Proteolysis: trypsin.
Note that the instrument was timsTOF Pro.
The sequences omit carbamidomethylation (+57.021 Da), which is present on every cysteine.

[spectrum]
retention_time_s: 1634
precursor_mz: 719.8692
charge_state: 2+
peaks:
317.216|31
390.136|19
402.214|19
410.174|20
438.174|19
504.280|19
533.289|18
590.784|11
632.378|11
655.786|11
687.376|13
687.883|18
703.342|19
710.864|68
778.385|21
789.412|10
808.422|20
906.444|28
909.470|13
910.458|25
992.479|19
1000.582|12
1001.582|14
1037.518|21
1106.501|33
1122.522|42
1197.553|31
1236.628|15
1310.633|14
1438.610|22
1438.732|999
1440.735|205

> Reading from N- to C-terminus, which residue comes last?
Lysine (K)

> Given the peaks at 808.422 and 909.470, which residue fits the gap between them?
A difference of 101.048 is observed; it matches threonine (T), residue mass 101.048.

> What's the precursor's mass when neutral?
Take the m/z, subtract 1.00728, multiply what remains by 2, and you get 1437.724 Da.

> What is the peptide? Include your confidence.
KICQTFQSEIGK [99%]

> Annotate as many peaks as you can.
y(3) 317.216
y(5) 533.289
y(7) 808.422
y(8) 909.470
y(9) 1037.518
y(10) 1197.553
y(11) 1310.633
b(3) 402.214
b(6) 778.385
b(7) 906.444
b(9) 1122.522
precursor-H2O²⁺ 710.864
precursor 1438.732

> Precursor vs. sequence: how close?
Since the calculated m/z is 719.8716, the error works out to -3.3 ppm.

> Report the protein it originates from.
Uncharacterized protein LOC109101848 (LOC109101848, A0A9Q9XYJ4, Cyprinus carpio), residues 53 to 64.

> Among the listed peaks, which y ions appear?
y3, y5, y7, y8, y9, y10 and y11.

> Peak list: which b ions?
b3, b6, b7 and b9.